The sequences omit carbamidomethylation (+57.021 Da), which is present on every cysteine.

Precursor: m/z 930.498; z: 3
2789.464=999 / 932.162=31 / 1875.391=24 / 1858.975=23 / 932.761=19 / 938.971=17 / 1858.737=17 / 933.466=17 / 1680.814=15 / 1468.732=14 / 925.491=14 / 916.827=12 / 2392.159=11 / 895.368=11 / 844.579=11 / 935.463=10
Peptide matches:
1. [Carbamyl]-LKILEVLQEPDNHHVSAEDLYKR (25%)
2. none of these (75%)
Explained peaks: {"y(12)": 1468.732, "y(14)": 1680.814, "y(20)": 2392.159, "parent": 2789.464}

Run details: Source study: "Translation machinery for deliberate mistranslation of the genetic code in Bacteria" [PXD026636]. Sample species: Escherichia coli. Enzyme: trypsin. The instrument in this experiment was timsTOF Pro.